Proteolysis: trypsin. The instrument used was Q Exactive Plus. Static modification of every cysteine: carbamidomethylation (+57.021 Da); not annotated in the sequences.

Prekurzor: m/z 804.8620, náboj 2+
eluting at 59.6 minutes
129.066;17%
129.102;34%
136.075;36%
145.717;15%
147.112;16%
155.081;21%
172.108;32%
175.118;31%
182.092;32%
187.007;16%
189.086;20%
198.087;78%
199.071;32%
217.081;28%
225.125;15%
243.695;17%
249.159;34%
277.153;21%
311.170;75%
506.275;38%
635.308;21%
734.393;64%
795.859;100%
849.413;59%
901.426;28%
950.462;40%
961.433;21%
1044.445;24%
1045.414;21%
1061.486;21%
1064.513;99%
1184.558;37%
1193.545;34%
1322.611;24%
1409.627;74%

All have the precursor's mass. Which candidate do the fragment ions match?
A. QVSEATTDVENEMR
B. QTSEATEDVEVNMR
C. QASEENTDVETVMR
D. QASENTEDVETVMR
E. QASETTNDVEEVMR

Answer: C

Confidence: confident, 99%
Assigned peaks: 175.12 = y1+, 506.28 = y4+, 635.31 = y5+, 734.39 = y6+, 849.41 = y7+, 950.46 = y8+, 1064.51 = y9+, 1193.55 = y10+, 1322.61 = y11+, 1409.63 = y12+, 182.09 = b2-H2O+, 172.11 = a2+, 795.86 = prec-H2O++, 189.09 = internal-SE-CO, 199.07 = internal-SE-H2O, 217.08 = internal-SE